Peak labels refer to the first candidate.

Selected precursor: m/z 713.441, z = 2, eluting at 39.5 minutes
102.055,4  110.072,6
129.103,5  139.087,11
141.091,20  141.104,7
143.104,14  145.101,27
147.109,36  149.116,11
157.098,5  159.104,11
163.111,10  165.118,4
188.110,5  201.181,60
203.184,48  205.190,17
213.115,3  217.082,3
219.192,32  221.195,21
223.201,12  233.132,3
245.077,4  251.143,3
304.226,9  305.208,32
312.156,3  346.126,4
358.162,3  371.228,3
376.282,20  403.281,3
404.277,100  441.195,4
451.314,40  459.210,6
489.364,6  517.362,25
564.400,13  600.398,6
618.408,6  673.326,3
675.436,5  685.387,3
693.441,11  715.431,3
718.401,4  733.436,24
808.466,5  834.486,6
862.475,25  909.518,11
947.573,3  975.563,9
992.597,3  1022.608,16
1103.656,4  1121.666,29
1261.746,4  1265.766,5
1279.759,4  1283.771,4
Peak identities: immonium E = 102.055 | cleaved tag = 305.208 | a1 = 376.282 | b1 = 404.277 | y1 = 451.314 | a2 = 489.364 | b2 = 517.362 | y2 = 564.400 | b3-H2O = 600.398 | b3 = 618.408 | y3-H2O = 675.436 | y3 = 693.441 | b4-H2O = 715.431 | b4 = 733.436 | y4 = 808.466 | a5 = 834.486 | b5 = 862.475 | y5 = 909.518 | b6 = 975.563 | y6 = 1022.608
Assignment: [iTRAQ8plex]-VLTDELK[iTRAQ8plex]
Confidence in the match: 99%
Mods: an iTRAQ 8-plex tag on the N-terminus and an iTRAQ 8-plex tag on K7; Formula: C50[13C]14H112N14[15N]2O19; Calculated mass: 1424.8700 Da; Cleavages seen: 6 of 6; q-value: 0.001; Protein: Transforming growth factor-beta-induced protein ig-h3 (TGFBI, A0A452DR78); Residues: 180-186; Protein's organism: Capra hircus

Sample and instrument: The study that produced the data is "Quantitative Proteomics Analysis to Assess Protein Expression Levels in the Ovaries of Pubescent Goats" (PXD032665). The material is from Capra hircus. Sample conditions: strain: Anhui white goat; material: ovary; itraq mix: prepubertal and pubertal ovaries. The enzyme used for digestion was trypsin. Data were collected on Q Exactive HF.